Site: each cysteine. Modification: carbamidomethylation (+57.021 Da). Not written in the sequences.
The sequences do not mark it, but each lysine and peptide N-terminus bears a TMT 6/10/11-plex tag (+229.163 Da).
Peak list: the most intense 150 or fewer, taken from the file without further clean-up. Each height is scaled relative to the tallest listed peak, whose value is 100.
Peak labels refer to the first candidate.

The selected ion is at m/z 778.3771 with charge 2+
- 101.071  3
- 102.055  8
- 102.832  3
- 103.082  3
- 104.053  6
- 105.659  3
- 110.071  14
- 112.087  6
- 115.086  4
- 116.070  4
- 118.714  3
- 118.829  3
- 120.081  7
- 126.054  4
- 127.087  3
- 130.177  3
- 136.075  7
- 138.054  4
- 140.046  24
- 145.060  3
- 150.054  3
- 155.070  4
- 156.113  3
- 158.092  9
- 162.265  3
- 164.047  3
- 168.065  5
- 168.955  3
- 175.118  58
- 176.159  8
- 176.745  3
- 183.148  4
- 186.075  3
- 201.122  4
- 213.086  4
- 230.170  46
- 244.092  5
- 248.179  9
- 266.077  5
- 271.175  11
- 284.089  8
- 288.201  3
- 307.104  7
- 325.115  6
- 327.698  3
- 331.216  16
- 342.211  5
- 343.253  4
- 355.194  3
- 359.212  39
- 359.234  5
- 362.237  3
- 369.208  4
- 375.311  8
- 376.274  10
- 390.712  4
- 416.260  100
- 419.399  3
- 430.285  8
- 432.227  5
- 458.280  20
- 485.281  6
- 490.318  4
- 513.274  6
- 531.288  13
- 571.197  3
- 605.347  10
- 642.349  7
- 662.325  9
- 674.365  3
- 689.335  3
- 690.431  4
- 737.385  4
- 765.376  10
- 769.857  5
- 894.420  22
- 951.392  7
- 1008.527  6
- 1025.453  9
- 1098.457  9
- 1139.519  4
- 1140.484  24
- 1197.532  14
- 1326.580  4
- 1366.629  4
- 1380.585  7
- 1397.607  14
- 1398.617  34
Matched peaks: 102.055 (imm. E), 104.053 (imm. M), 112.087 (imm. R-NH3), 120.081 (imm. F), 158.092 (y1-NH3), 175.118 (y1), 230.170 (intact tag), 244.092 (internal N[+0.9840]GA), 271.175 (y2-NH3), 288.201 (y2), 331.216 (a1), 342.211 (y3-NH3), 359.212 (b1), 359.234 (y3), 416.260 (y4), 430.285 (a2), 458.280 (b2), 531.288 (y5), 605.347 (b3), 662.325 (y6), 737.385 (a4), 765.376 (b4), 769.857 (precursor-NH3²⁺), 894.420 (b5), 951.392 (y8), 1025.453 (b6), 1098.457 (y9), 1140.484 (b7), 1197.532 (y10)
Best match: EVFCEMN[+0.9840]GALR
Assignment confidence: 0.99
Calculated monoisotopic mass: 1554.7373 Da | Error: +1.5 ppm | Observed mass: 1554.740 Da

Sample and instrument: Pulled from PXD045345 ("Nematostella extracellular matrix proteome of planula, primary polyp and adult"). The sample was sourced from Nematostella vectensis. Sample details: material: decellularized mesoglea (extracellular matrix). The protease here was trypsin. Spectra were acquired on Q Exactive.